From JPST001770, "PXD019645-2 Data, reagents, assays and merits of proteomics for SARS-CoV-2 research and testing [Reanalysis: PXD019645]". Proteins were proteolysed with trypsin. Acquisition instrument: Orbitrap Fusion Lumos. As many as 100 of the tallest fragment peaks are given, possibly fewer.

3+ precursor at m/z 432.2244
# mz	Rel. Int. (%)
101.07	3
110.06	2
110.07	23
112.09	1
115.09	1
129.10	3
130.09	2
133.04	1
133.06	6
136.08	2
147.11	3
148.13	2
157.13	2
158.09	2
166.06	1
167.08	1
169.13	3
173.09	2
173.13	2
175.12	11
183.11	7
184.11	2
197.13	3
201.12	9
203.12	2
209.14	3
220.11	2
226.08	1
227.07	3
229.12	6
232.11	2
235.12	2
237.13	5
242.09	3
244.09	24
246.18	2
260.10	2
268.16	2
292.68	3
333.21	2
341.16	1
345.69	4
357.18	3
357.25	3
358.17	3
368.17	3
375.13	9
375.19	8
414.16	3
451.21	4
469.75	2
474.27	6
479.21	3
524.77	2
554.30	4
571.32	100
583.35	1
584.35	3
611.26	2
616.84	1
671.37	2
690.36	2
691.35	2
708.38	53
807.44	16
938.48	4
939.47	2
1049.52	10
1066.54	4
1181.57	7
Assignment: LDQMVHPVAER (prob. 99%)
Mods: none
Formula: C55H91N17O17S
Precursor mass error: +1.1 ppm
Matched intensity: 81%
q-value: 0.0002
Observed mass: 1293.651 Da
Labelled peaks: immonium Q = 101.07 | immonium H = 110.07 | immonium R-NH3 = 112.09 | y1-NH3+ = 158.09 | internal-PV-CO = 169.13 | y1+ = 175.12 | internal-PV = 197.13 | a2+ = 201.12 | internal-VH-CO = 209.14 | b2+ = 229.12 | internal-QM-CO = 232.11 | internal-HP = 235.12 | internal-VH = 237.13 | internal-DQ = 244.09 | internal-QM = 260.10 | internal-PVA = 268.16 | y6-H2O++ = 345.69 | b3+ = 357.18 | y3-NH3+ = 358.17 | internal-MVH = 368.17 | internal-DQM = 375.13 | y3+ = 375.19 | y8++ = 469.75 | y4+ = 474.27 | y9-H2O++ = 524.77 | y5-NH3+ = 554.30 | y5+ = 571.32 | y6-H2O+ = 690.36 | y6-NH3+ = 691.35 | y6+ = 708.38 | y7+ = 807.44 | y8+ = 938.48 | y9-NH3+ = 1049.52 | y9+ = 1066.54 | y10+ = 1181.57